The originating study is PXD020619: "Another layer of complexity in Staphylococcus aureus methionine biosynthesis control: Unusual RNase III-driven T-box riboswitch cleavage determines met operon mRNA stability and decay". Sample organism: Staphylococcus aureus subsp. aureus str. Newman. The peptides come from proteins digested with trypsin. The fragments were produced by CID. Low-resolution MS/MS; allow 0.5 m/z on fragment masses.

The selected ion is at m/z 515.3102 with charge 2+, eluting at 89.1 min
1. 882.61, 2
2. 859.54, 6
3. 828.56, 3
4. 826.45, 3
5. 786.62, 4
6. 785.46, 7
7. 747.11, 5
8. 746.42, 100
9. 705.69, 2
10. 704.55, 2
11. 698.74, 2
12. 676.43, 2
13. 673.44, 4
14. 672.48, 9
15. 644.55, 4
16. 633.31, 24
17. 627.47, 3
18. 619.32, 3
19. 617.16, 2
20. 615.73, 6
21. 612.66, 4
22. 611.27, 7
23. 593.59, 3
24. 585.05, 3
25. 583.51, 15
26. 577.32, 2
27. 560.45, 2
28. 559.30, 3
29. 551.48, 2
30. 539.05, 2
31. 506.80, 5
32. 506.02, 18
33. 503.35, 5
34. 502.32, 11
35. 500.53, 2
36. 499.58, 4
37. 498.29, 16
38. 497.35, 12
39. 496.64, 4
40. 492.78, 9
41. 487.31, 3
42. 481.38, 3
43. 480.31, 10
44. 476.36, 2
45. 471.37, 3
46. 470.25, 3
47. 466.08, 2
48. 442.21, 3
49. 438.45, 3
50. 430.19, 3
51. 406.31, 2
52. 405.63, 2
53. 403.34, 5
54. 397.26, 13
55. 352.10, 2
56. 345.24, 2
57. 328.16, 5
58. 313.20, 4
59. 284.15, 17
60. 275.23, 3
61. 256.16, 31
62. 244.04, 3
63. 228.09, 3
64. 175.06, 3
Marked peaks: 275.23 (y3), 502.32 (y5), 633.31 (y6), 746.42 (y7), 859.54 (y8), 284.15 (b2), 397.26 (b3), 627.47 (b5), 826.45 (b7), 256.16 (a2)
Proposed sequence: [+57.0215]-ILLMVQAGK, 85%
Mods: carbamidomethylation on the N-terminus
Molecular formula: C46H84N12O12S
Error: +0.6 ppm
Share of listed intensity explained: 46%
Bond coverage: 7 of 8
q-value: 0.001
Source protein: 6-phosphogluconate dehydrogenase, decarboxylating (gnd, Q931R3)
Residues: 69-77
Neutral mass: 1028.606 Da